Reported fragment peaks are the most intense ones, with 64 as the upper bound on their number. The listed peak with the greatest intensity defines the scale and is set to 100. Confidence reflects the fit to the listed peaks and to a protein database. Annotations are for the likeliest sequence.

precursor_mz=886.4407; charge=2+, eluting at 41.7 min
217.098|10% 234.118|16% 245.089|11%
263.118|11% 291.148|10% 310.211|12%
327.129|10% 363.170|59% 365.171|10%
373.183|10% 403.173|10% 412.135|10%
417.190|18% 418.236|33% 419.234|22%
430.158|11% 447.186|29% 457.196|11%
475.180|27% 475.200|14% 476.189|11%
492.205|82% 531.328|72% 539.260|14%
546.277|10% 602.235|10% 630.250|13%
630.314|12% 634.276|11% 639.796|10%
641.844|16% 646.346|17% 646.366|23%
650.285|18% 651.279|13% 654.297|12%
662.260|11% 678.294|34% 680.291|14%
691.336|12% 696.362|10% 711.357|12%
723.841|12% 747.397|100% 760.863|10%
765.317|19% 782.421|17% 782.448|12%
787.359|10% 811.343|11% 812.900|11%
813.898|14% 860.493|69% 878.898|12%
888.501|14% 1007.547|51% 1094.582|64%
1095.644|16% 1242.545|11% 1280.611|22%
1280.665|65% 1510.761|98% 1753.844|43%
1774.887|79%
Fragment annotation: b(2)-NH3 245.089 | b(3) 363.170 | y(3) 418.236 | b(4)-NH3 475.180 | b(4) 492.205 | y(4) 531.328 | y(5) 646.346 | b(5) 678.294 | y(11)-H2O^2 696.362 | y(6) 747.397 | b(6) 765.317 | y(13)^2 812.900 | y(7) 860.493 | y(8) 1007.547 | y(9) 1094.582 | y(10) 1280.665 | y(12) 1510.761
Sequences that fit:
1. FNTEWSFLTDLKDR [99%]
Mods: none
Formula: C81H118N20O25
Precursor error: +5.2 ppm
Explained intensity: 53%
Bond coverage: 11 of 13
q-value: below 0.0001
From protein: Patatin-like phospholipase (CCNA_03494, A0A0H3CD81)
Location: 311-324
Taxon: Caulobacter vibrioides
Precursor neutral mass: 1770.867 Da

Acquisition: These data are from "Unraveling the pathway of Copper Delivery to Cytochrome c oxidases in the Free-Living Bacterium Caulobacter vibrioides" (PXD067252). Origin (species): Caulobacter vibrioides NA1000. Sample conditions: strain: NA1000; material: whole cells. Digestion protease: trypsin. Mass spectrometer: timsTOF Pro.